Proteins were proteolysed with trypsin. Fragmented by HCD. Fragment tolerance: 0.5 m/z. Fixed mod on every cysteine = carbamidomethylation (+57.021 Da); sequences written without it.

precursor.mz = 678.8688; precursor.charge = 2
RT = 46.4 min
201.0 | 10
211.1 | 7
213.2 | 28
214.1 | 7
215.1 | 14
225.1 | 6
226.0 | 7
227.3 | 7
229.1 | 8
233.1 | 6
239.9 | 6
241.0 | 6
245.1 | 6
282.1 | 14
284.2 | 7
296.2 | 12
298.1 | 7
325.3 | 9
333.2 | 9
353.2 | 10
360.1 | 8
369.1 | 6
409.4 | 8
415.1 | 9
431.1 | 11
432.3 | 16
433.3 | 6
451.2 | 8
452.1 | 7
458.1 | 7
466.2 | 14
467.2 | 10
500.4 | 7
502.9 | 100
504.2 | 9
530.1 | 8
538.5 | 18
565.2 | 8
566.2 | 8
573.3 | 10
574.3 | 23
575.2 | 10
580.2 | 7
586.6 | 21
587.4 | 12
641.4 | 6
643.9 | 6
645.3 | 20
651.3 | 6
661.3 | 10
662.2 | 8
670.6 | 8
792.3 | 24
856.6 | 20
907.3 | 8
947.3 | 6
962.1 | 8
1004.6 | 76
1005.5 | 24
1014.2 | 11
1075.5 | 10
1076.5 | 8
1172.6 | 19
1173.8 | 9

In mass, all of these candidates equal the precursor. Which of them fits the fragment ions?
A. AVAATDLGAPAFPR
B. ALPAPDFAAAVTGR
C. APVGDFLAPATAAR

Candidate B. Count the b and y ions that match: 2 for A, 15 for B and 3 for C.

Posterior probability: 99%
Fragment ions:
333.2 y3 +TGR
574.3 y6 +AAV
645.3 y7 +A
792.3 y8 +F
1004.6 y10 +PD
502.9 y10^2
1075.5 y11 +A
538.5 y11^2
1172.6 y12 +P
282.1 b3 +ALP
353.2 b4 +A
565.2 b6 +PD
215.1 y2-17
415.1 y4-17
325.3 a4
432.3 y4 or b5-18
907.3 y9 or b10-18
575.2 y6+i
1005.5 y10+i
1076.5 y11+i
1173.8 y12+i